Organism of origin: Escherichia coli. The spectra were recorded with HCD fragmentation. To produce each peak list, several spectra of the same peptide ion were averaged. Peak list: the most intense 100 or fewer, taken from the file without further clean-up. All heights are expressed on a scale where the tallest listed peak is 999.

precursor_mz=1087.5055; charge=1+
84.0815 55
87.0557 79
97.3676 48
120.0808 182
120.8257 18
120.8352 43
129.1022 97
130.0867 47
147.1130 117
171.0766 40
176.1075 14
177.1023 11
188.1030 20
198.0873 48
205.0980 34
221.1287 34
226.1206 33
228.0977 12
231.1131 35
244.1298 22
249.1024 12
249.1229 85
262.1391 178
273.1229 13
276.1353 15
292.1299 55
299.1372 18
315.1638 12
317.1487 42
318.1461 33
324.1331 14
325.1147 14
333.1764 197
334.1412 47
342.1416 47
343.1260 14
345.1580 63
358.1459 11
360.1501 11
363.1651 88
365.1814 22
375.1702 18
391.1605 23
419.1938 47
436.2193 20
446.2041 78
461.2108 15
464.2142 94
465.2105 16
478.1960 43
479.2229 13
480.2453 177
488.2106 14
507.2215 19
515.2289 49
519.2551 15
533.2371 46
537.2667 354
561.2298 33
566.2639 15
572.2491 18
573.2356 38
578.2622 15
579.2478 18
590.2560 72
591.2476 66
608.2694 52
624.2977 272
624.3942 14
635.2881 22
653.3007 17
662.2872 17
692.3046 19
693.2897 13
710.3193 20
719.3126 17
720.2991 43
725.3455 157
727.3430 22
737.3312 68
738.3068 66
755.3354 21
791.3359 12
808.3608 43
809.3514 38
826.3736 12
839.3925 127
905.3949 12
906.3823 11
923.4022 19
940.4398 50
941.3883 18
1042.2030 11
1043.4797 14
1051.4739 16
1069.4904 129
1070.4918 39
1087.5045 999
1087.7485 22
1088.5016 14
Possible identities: {"FTNTSGFAN(deam)K": "secure, 99%"}
Chemical formula: C48H70N12O17 | Matched intensity: 75% | From protein: Outer membrane porin F (ompF, P02931) | Location: 266-275 | Taxon: Escherichia coli
Assigned peaks:
1087.50 prec
537.27 y5
624.30 y6
333.18 y3
120.08 imm(F)
262.14 y2
480.25 y4
725.35 y7
1069.49 prec-H2O
839.39 y8
147.11 y1
129.10 y1-H2O
464.21 b4
363.17 b3
249.12 b2
87.06 imm(N)
590.26 b6-H2O
737.33 b7-H2O
738.31 b7-NH3
292.13 int. SGF
84.08 imm(K-NH3)
608.27 b6
940.44 y9
334.14 int. FAN(deam)
533.24 b5-H2O
808.36 b8-H2O
317.15 int. TNT
1070.49 prec-H2O M+1
809.35 b8-NH3
221.13 a2
205.10 int. GF
391.16 int. GFAN(deam)
727.34 a7
244.13 y2-H2O
755.34 b7
436.22 a4
299.14 int. TNT-H2O
465.21 b4 M+1
276.14 int. GFA
1088.50 prec M+1
826.37 b8
315.16 y3-H2O
177.10 int. GF-CO
360.15 int. NTSG